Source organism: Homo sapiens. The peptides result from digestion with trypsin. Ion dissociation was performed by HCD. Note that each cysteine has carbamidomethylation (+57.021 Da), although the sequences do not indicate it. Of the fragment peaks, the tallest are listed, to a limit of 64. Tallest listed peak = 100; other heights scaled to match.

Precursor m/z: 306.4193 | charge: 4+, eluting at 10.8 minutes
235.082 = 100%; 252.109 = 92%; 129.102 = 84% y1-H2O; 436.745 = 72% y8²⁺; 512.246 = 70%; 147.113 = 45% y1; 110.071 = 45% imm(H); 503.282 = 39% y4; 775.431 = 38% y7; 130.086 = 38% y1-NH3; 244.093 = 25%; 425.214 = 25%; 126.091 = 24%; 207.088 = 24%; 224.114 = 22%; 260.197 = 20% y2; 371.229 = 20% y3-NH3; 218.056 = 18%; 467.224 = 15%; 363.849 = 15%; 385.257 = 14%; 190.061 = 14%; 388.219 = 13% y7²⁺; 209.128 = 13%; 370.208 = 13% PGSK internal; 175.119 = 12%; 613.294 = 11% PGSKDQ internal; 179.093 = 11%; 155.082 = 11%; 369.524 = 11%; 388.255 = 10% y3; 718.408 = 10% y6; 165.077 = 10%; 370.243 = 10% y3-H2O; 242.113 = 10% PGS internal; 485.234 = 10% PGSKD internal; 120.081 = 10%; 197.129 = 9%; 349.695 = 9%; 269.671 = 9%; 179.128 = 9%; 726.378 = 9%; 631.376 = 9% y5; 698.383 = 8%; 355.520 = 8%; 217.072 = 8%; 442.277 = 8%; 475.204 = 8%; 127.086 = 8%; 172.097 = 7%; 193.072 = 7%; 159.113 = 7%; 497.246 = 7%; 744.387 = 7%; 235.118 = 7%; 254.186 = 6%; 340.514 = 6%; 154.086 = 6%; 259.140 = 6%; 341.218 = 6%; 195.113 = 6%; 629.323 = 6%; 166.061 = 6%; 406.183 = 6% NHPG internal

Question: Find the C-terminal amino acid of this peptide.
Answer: Lysine, symbol K.

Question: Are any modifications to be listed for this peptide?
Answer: No, none to report.

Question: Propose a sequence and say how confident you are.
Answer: VNHPGSKDQLK
Match confidence: very high

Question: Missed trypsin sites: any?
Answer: 1 found, after K7.